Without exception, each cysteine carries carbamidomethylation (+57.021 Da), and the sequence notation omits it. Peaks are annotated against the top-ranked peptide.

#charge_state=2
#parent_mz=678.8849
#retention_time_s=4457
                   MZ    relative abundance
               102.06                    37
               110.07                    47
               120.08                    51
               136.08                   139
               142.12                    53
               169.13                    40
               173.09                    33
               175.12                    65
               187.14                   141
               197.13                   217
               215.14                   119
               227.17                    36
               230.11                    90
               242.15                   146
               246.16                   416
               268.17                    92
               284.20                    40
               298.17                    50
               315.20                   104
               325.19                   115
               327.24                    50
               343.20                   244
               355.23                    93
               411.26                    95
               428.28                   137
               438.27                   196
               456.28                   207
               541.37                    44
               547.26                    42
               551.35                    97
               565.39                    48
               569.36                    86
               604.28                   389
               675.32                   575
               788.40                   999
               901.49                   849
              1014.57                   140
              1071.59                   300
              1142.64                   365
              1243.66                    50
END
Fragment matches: y1 +R = 175.12, y2 +A = 246.16, y4 +WD = 547.26, y5 +G = 604.28, y6 +A = 675.32, y7 +I = 788.40, y8 +I = 901.49, y9 +L = 1014.57, y10 +G = 1071.59, y11 +A = 1142.64, b2 +LT = 215.14, b4 +AG = 343.20, b5 +L = 456.28, b6 +I = 569.36, b2-18 = 197.13, b3-18 = 268.17, b4-18 = 325.19, b5-18 = 438.27, b6-18 = 551.35, a2 = 187.14, a4 = 315.20, a5 = 428.28, a6 = 541.37, TA internal = 173.09, LI internal = 227.17, TAG internal = 230.11, AGL internal = 242.15, GLI internal = 284.20, AGLI internal = 355.23
Match: LTAGLIIAGWDAR
Reliability: 0.99
Mods: none
Precursor mass error: -0.7 ppm
Intensity explained: 91%
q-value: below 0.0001
From protein: Proteasome subunit beta (SMACR_08650, A0A8S8ZKE0)
Position in protein: 123-135
Protein's organism: Sordaria macrospora
Neutral mass: 1355.755 Da
Residues whose order the peaks leave open: L1-T2, W10-D11

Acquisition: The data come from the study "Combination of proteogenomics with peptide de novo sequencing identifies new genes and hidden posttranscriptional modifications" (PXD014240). Sample from Sordaria macrospora. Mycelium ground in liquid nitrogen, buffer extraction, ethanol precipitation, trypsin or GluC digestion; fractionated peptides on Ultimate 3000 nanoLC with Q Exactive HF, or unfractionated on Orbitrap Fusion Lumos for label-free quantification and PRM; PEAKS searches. Conditions of this sample: strain: R19027 (wild type); genotype: wild type; genome: PRJNA391581; material: mycelium; time: 7 days; medium: BMM liquid medium; method: trypsin digestion, pH 8. The digestion used trypsin.